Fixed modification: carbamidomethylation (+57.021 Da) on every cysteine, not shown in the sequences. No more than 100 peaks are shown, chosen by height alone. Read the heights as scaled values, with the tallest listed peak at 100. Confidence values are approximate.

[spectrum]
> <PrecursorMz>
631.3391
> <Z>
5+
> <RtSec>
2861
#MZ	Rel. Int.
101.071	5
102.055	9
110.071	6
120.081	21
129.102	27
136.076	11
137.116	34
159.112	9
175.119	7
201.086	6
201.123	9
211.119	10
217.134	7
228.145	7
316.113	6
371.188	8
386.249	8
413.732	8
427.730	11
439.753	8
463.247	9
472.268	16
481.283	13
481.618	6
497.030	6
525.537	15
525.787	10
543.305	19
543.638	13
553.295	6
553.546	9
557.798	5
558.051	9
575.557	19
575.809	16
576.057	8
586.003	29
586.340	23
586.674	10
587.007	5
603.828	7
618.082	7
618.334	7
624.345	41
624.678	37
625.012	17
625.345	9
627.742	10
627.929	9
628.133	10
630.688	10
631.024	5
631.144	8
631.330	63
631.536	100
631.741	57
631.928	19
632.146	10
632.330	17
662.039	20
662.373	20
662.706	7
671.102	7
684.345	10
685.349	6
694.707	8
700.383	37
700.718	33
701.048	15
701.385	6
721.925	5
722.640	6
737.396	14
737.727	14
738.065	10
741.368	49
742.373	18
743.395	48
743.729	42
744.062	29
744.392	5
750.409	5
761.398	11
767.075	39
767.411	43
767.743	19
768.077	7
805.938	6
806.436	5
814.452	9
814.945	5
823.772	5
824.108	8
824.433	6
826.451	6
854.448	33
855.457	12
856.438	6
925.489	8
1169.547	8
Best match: ARPFPDGLAEDIDKGEVSARQELKQRAR
P(correct): 99%
Mods: none; Formula: C134H222N44O44; Monoisotopic mass: 3151.6487 Da; Precursor mass error: +3.3 ppm; Matched intensity: 58%; From protein: Elongation factor 2 (EEF2, P13639); Position in protein: 606-633; Organism: Homo sapiens
Peaks accounted for:
  101.07 imm(Q)
  102.06 imm(E)
  120.08 imm(F)
  175.12 y1
  201.09 internal AE
  211.12 b2-NH3
  228.15 b2
  316.11 internal AED
  371.19 b7^2+
  386.25 y6^2+
  427.73 b8^2+
  463.25 b9^2+
  472.27 b4
  481.28 y12^3+
  481.62 y12^3+ 13C
  543.31 y14^3+
  543.64 y14^3+ 13C
  586.00 y15^3+
  586.34 y15^3+ 13C
  586.67 y15^3+ 13C2
  587.01 y15^3+ 13C3
  624.35 y16^3+
  624.68 y16^3+ 13C
  625.01 y16^3+ 13C2
  625.35 y16^3+ 13C3
  627.93 precursor-NH3^5+
  628.13 precursor-NH3^5+ 13C
  662.04 y17^3+
  662.37 y17^3+ 13C
  662.71 y17^3+ 13C2
  684.35 b6
  685.35 b6 13C
  700.38 y18^3+
  700.72 y18^3+ 13C
  701.05 y18^3+ 13C2
  701.39 y18^3+ 13C3
  741.37 b7
  742.37 b7 13C
  743.40 y19^3+
  743.73 y19^3+ 13C
  744.06 y19^3+ 13C2
  744.39 y19^3+ 13C3
  767.08 y20^3+
  767.41 y20^3+ 13C
  767.74 y20^3+ 13C2
  768.08 y20^3+ 13C3
  805.94 y14-NH3^2+
  806.44 y14-NH3^2+ 13C
  814.45 y14^2+
  823.77 y22^3+
  824.11 y22^3+ 13C
  826.45 a8
  854.45 b8
  855.46 b8 13C
  925.49 b9

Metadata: The biological source of the sample is Homo sapiens. Recorded for this sample: strain: MCF-7; material: cell lysate; method: SILAC, Q Exactive; silac pair: MCF-7 vs MCF-7 control. Digest: trypsin. The technique used to fragment the peptides was HCD.